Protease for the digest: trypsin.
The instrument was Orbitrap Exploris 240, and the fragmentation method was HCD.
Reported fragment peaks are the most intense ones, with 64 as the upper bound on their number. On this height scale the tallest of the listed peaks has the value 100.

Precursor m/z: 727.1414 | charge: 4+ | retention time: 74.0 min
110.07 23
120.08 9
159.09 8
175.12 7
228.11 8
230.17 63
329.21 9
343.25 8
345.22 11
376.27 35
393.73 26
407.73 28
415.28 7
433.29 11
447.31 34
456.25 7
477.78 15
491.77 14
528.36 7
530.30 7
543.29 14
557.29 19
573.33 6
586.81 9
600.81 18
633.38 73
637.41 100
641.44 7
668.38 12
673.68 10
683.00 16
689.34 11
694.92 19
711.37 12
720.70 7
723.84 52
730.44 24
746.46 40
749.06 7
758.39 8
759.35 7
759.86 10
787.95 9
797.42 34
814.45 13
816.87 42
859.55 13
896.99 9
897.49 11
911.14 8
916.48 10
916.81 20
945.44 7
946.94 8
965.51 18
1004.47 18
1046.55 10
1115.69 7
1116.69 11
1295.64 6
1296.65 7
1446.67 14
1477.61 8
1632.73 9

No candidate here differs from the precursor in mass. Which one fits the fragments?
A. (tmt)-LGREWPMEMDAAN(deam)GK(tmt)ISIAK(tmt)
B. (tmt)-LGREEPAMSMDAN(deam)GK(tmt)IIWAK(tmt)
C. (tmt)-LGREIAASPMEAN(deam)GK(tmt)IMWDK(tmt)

(B)

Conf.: firm, 99%
Assignments:
376.27: y1
447.31: y2
633.38: y3
746.46: y4
859.55: y5
637.41: y7(2+)
694.92: y8(2+)
730.44: y9(2+)
787.95: y10(2+)
896.99: y12(2+)
1046.55: y15(2+)
343.25: b1
814.45: b5
407.73: b5(2+)
456.25: b6(2+)
491.77: b7(2+)
557.29: b8(2+)
600.81: b9(2+)
1446.67: b11
723.84: b11(2+)
759.35: b12(2+)
1632.73: b13
816.87: b13(2+)
683.00: b15(3+)
720.70: b16(3+)
758.39: b17(3+)
668.38: b4-17
797.42: b5-17
965.51: b7-17
415.28: internal GK(tmt)
528.36: internal GK(tmt)I
530.30: internal N(deam)GK(tmt)
641.44: internal GK(tmt)II
159.09: imm(W)
230.17: intact tag
759.86: b12(2+) M+1
897.49: y12(2+) M+1